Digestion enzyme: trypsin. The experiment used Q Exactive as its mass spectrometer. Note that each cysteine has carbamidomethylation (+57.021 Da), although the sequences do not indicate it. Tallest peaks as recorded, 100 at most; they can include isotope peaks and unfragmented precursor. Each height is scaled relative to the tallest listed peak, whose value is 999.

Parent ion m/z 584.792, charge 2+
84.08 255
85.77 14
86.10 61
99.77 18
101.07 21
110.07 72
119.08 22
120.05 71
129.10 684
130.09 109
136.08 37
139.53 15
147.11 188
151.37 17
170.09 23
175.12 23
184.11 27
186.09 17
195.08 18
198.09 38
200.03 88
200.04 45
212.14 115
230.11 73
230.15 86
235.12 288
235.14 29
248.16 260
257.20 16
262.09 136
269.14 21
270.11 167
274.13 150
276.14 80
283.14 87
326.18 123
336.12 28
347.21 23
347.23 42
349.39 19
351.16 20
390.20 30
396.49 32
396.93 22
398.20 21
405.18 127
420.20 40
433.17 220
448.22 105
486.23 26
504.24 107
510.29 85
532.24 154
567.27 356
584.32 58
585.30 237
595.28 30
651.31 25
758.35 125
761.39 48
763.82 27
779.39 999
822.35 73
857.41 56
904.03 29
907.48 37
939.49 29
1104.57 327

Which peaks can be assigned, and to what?
y1: 147.11
y2: 248.16
y3: 347.23
y4: 510.29
y7: 779.39
y7²⁺: 390.20
y8: 907.48
b3: 262.09
b8: 822.35
y1-H2O: 129.10
y1-NH3: 130.09
y2-H2O: 230.15
y7-H2O: 761.39
b3-CH4SO: 198.09
b4-CH4SO: 326.18
b7-CH4SO: 595.28
b8-CH4SO: 758.35
b9-CH4SO: 857.41
PGD internal: 270.11
GDY internal: 336.12
KPGD internal: 398.20
PGDY internal: 433.17
PGDYV internal: 532.24
K-NH3 immonium: 84.08
Y immonium: 136.08

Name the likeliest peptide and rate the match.
GGM[Oxidation]KPGDYVTK (90%)

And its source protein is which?
Do family serine endopeptidase (FUT82_02860, A0A0B7GXS8, Treponema phagedenis), residues 342 to 352.

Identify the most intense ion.
m/z: 779.39 | Ion: y7 | Description: the last 7 residues (PGDYVTK), charge 1+